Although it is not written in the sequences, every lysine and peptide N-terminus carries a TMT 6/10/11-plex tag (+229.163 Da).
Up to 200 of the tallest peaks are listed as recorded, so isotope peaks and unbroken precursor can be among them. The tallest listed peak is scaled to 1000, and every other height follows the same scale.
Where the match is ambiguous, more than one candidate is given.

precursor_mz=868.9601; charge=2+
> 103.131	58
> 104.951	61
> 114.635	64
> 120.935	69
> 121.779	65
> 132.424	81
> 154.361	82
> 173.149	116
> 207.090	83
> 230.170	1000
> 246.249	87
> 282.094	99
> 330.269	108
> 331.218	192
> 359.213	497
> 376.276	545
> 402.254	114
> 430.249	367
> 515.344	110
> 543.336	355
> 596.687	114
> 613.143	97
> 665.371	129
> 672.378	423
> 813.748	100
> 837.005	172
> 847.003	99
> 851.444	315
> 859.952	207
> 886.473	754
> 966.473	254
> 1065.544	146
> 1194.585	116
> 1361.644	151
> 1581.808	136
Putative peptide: EALEVDWSSDK, 99%
Formula: C71[13C]8H123N15[15N]2O26
Calculated monoisotopic mass: 1735.9034 Da
Share of listed intensity explained: 77%
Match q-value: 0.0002
Taxon: Canis lupus
Neutral mass: 1735.906 Da
Assigned peaks: intact tag at 230.170; a1 at 331.218; b1 at 359.213; y1 at 376.276; a2 at 402.254; b2 at 430.249; a3 at 515.344; b3 at 543.336; y4 at 665.371; b4 at 672.378; y5 at 851.444; parent-H2O 2+ at 859.952; b6 at 886.473; y6 at 966.473; y7 at 1065.544; y8 at 1194.585; b10 at 1361.644

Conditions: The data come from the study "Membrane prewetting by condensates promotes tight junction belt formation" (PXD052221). The sample comes from Canis lupus familiaris. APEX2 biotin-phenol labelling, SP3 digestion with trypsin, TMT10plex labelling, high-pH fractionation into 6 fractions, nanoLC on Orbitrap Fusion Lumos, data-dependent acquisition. The sample: strain: MDCK-II. Digested with trypsin. Which instrument? Orbitrap Fusion Lumos.